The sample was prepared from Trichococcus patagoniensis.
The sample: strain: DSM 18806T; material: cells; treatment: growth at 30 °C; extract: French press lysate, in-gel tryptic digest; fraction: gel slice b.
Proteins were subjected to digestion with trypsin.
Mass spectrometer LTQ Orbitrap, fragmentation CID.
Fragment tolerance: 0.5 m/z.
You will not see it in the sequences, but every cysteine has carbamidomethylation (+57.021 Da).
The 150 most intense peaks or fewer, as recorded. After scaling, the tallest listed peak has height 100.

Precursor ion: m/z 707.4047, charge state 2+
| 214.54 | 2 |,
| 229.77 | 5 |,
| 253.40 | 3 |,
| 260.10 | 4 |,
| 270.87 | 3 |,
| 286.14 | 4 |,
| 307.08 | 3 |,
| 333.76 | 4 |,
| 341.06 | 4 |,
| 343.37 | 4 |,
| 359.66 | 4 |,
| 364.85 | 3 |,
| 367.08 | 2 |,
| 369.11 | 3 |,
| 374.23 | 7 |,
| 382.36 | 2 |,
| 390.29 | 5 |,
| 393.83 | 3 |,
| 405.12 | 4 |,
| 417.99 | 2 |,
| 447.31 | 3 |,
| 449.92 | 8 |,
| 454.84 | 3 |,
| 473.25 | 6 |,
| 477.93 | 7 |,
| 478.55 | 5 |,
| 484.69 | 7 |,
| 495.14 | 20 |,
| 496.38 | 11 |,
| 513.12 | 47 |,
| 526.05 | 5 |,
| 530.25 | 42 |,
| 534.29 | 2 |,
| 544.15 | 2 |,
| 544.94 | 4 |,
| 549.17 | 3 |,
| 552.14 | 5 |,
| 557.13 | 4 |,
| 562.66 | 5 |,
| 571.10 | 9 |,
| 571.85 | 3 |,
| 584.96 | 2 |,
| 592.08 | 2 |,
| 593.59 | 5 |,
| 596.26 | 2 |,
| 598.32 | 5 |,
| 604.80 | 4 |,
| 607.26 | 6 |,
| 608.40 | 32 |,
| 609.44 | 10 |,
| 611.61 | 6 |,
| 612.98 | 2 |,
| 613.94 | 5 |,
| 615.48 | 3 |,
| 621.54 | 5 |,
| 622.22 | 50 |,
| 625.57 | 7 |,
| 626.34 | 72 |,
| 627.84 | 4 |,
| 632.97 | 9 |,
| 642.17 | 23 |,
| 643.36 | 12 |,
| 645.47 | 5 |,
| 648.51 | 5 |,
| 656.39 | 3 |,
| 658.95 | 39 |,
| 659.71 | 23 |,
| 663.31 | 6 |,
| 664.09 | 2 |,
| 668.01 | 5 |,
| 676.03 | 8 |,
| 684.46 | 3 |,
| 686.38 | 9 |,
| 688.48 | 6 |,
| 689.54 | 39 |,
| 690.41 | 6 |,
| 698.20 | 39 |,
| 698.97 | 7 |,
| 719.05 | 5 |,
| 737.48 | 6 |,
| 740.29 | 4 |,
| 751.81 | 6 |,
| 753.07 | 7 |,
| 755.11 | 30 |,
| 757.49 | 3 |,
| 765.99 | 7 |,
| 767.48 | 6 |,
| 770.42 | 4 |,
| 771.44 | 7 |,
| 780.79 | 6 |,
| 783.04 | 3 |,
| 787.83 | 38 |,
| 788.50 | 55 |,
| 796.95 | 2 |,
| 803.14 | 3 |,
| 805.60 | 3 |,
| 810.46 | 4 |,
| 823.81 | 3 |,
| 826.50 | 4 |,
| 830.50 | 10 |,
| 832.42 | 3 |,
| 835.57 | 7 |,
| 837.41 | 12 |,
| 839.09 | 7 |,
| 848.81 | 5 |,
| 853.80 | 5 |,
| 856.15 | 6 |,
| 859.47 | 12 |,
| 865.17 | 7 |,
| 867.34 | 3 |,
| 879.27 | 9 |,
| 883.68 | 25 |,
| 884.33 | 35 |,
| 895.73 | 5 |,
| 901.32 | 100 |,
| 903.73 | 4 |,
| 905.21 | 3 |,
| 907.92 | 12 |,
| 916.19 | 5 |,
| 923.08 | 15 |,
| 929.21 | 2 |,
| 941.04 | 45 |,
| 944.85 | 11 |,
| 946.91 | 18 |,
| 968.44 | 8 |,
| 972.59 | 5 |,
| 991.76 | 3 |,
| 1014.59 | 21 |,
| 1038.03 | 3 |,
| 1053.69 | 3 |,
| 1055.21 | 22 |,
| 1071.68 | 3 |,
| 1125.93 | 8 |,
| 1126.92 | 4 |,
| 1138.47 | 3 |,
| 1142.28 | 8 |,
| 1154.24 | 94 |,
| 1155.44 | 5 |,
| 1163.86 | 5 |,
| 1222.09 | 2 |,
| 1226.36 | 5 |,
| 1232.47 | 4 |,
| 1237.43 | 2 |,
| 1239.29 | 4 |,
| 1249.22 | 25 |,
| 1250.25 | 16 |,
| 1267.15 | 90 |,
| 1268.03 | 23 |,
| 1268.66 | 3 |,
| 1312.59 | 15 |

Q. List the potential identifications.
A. GITQLLEEGNVIK
Assignment confidence: very high

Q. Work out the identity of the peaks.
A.
  260.10 y2
  473.25 y4
  495.14 b5-H2O
  513.12 b5
  530.25 y5
  622.22 y11^2
  626.34 b6
  642.17 y6-NH3
  643.36 y6-NH3 iso1
  658.95 y6
  698.20 precursor-H2O^2
  755.11 b7
  788.50 y7
  867.34 b8-NH3
  884.33 b8
  901.32 y8
  1014.59 y9
  1055.21 b10
  1154.24 b11
  1155.44 b11 iso1

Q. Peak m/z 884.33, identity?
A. The peak at m/z 884.33 is b8: the first 8 residues (GITQLLEE), charge 1+.